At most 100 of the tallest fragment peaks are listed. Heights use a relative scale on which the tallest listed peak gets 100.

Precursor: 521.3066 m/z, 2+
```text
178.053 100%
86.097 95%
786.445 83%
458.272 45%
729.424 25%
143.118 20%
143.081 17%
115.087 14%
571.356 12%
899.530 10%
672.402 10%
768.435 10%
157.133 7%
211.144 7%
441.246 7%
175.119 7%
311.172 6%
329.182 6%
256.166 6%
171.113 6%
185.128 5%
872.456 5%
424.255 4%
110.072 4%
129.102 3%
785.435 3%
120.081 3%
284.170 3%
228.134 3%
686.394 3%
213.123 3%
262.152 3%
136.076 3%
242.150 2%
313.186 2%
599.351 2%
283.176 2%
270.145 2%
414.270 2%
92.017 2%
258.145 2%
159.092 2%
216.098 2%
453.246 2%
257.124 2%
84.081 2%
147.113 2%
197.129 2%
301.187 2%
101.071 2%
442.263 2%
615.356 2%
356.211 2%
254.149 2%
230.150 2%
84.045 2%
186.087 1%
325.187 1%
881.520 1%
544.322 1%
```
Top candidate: AALGGTLPVSR 0.99
Modified residues: none | Chemical formula: C45H80N14O14 | Theoretical neutral mass: 1040.5978 Da | Error: +0.8 ppm | Intensity explained: 70% | Cleavages seen: 8 of 10 | Protein match: Anti-anti-sigma factor (RAM_15530, A0A9R0U8B9) | Position in protein: 56-66 | Protein's organism: Amycolatopsis mediterranei | Observed mass: 1040.599 Da | Residues the ladder does not order: P8-V9
What each peak is:
y1 175.119
y2 262.152
y4 458.272
y5 571.356
y6 672.402
y7 729.424
y8 786.445
y9 899.530
b2 143.081
b3 256.166
b4 313.186
y4-NH3 441.246
y7-H2O(2+) 356.211
y8-H2O 768.435
y9-H2O 881.520
b6-H2O 453.246
a2 115.087
internal-LG-CO 143.118
internal-AL-CO 157.133
internal-LG 171.113
internal-AL 185.128
internal-PV 197.129
internal-LP 211.144
internal-GGT 216.098
internal-LGG 228.134
internal-ALG 242.150
internal-LGGT 329.182
Imm-L/I 86.097

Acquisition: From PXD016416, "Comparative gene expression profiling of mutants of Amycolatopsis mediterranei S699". The biological material was derived from Amycolatopsis mediterranei S699. Experimental condition: material: cells. The digesting enzyme was trypsin. Instrument | Q Exactive.